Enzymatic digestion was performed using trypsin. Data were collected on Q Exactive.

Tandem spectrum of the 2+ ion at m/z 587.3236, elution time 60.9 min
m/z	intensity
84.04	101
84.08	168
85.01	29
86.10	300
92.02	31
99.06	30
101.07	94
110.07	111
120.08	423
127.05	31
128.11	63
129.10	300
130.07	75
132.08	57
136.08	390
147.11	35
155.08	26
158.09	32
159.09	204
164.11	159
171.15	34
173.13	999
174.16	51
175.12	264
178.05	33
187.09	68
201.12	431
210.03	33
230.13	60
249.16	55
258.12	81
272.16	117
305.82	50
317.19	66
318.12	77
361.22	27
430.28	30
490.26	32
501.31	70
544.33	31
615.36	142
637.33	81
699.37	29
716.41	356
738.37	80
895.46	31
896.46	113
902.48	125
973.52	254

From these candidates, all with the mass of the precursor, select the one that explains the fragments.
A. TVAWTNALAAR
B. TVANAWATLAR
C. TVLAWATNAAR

A, TVAWTNALAAR.

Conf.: high, 99%
Marked peaks: 173.13 (a(2)) | 201.12 (b(2)) | 716.41 (y(7)) | 86.10 (Imm-L/I) | 175.12 (y(1)) | 973.52 (y(9)) | 159.09 (Imm-W) | 615.36 (y(6)) | 902.48 (y(8)) | 272.16 (b(3)) | 258.12 (internal AW) | 501.31 (y(5)) | 317.19 (y(3)) | 230.13 (internal AW-CO) | 158.09 (y(1)-NH3) | 430.28 (y(4)) | 699.37 (y(7)-NH3)
Another precursor seems to contribute: GDFDTFESVR, 2+, precursor 586.77. Ions: 361.22 (y(3)) | 490.26 (y(4)) | 637.33 (y(5)) | 738.37 (y(6))